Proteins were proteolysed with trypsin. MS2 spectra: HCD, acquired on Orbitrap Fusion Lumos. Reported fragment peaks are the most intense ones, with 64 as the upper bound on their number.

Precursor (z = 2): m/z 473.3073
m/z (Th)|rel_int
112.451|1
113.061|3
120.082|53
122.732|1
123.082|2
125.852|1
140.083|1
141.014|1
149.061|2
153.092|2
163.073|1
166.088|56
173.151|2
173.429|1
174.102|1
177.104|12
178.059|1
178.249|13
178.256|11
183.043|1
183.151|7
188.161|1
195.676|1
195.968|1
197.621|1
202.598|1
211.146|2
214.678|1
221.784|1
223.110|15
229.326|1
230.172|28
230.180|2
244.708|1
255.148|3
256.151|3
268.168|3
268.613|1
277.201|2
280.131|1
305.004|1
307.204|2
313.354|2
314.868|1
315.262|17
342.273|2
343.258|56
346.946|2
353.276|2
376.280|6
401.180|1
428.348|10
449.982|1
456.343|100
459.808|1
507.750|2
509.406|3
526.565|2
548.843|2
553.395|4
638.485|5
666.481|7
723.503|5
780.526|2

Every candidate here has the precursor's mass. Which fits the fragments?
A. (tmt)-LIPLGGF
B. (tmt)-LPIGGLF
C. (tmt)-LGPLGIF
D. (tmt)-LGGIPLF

The answer is A. Matched b and y ions: 9 for A, 4 for B, 3 for C and 3 for D.

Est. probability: 98%
Ions assigned: 120.08 is imm(F), 166.09 is y1, 183.15 is int. IP-CO, 211.15 is int. IP, 223.11 is y2, 230.17 is tag ion, 268.17 is int. PLG, 280.13 is y3, 315.26 is a1, 343.26 is b1, 428.35 is a2, 456.34 is b2, 553.40 is b3, 638.49 is a4, 666.48 is b4, 723.50 is b5, 780.53 is b6